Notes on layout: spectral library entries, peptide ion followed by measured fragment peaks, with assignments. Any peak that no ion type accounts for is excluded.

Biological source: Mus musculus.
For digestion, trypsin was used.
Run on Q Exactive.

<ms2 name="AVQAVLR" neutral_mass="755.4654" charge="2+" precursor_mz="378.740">
<mz>72.081 84.045 86.097 101.072 112.087 143.118 158.093 171.113 172.108 175.119 185.165 200.103 213.160 228.135 271.177 281.162 282.144 288.203 299.172 370.250 387.272 458.309 569.343 586.368</mz>
<intensity>638 93 193 268 24 999 37 243 13 302 12 43 14 23 82 20 20 142 78 16 110 280 92 310</intensity>
<assignment>"imm(V)" "imm(Q-NH3)" "imm(L/I)" "imm(Q)" "imm(R-NH3)" "a2" "y1-NH3" "b2" "int. QA-CO" "y1" "int. VL-CO" "int. QA" "int. VL" "int. VQ" "a3" "b3-H2O" "b3-NH3" "y2" "b3" "y3-NH3" "y3" "y4" "y5-NH3" "y5"</assignment>
</ms2>
Certainty: near certain

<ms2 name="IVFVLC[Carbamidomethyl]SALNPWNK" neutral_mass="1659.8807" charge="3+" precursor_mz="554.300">
<mz>120.081 129.102 130.086 133.043 147.113 157.133 159.091 185.128 185.165 212.103 213.159 219.149 228.134 243.145 244.129 246.127 247.144 248.070 256.144 261.155 272.648 274.122 284.138 301.096 301.130 319.107 343.143 346.211 360.227 361.155 373.190 386.207 398.181 431.303 432.192 447.233 459.296 512.227 526.275 527.264 544.287 572.382 641.310 658.330 771.414 842.449 929.483 1089.514 1202.602</mz>
<intensity>374 133 55 153 83 40 130 36 724 30 478 416 126 41 70 27 426 39 161 428 81 75 272 68 39 91 43 112 494 27 35 34 303 109 56 197 416 36 61 124 999 78 96 320 264 95 167 66 34</intensity>
<assignment>"imm(F)" "y1-H2O" "y1-NH3" "imm(C(cam))" "y1" "int. AL-CO" "imm(W)" "int. AL" "a2" "int. NP" "b2" "int. VF-CO" "int. LN" "y2-H2O" "y2-NH3" "int. LC[Carbamidomethyl]-CO" "int. VF" "int. C[Carbamidomethyl]S" "int. PW-CO" "y2" "y4++" "int. LC[Carbamidomethyl]" "int. PW" "int. C[Carbamidomethyl]SA-H2O" "int. WN" "int. C[Carbamidomethyl]SA" "int. LC[Carbamidomethyl]S-H2O" "int. VFV" "b3" "int. LC[Carbamidomethyl]S" "int. VLC[Carbamidomethyl]" "y6++" "int. NPW" "a4" "int. LC[Carbamidomethyl]SA" "y3" "b4" "int. NPWN" "y4-H2O" "y4-NH3" "y4" "b5" "y5-NH3" "y5" "y6" "y7" "y8" "y9" "y10"</assignment>
</ms2>
Certainty: near certain

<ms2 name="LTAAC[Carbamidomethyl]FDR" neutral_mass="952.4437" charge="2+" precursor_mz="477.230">
<mz>74.061 86.097 112.087 115.087 120.081 133.043 143.082 145.097 155.082 158.092 173.092 175.119 187.144 197.129 215.139 232.075 244.129 268.166 273.119 280.111 286.178 290.147 299.127 303.112 308.107 334.645 420.188 423.134 437.215 580.219 597.246 668.283 739.320 822.350 840.368</mz>
<intensity>58 999 46 64 52 64 40 92 41 28 75 340 373 269 160 30 19 101 22 26 12 30 36 40 17 14 31 20 84 28 157 195 346 10 104</intensity>
<assignment>"imm(T)" "imm(L/I)" "imm(R-NH3)" "int. AA-CO" "imm(F)" "imm(C(cam))" "int. AA" "int. TA-CO" "int. TA-H2O" "y1-NH3" "int. TA" "y1" "a2" "b2-H2O" "b2" "int. AC[Carbamidomethyl]" "int. TAA" "b3-H2O" "y2-NH3" "int. C[Carbamidomethyl]F-CO" "b3" "y2" "y4++" "int. AAC[Carbamidomethyl]" "int. C[Carbamidomethyl]F" "y5++" "y3-NH3" "int. C[Carbamidomethyl]FD" "y3" "y4-NH3" "y4" "y5" "y6" "y7-H2O" "y7"</assignment>
</ms2>
Certainty: near certain